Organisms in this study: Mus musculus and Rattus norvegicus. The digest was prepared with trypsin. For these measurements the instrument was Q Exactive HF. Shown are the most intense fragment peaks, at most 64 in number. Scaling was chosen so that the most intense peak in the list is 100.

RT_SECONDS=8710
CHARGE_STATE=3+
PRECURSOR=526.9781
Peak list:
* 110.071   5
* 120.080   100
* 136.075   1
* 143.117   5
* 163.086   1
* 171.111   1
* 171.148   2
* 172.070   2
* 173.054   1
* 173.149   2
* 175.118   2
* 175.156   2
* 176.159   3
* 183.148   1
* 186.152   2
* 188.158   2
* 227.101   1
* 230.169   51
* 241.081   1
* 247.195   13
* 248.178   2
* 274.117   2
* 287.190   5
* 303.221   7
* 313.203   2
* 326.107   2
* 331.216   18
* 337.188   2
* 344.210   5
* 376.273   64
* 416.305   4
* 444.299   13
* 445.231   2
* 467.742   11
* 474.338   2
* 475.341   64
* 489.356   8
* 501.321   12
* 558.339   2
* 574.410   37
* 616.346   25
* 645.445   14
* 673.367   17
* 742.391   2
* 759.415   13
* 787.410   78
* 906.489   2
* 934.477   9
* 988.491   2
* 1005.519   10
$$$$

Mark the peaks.
120.08 immonium F, 143.12 internal-IG-28, 171.11 internal-IG, 172.07 internal-GN, 173.05 internal-GD, 230.17 intact tag, 303.22 a1, 331.22 b1, 376.27 y1, 416.31 a2, 444.30 b2, 475.34 y2, 501.32 b3, 574.41 y3, 616.35 b4, 645.45 y4, 673.37 b5, 759.42 a6, 787.41 b6, 934.48 b7, 988.49 b8-17, 1005.52 b8

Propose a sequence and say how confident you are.
(tmt)-TIGDGNFAVVK(tmt) [99%]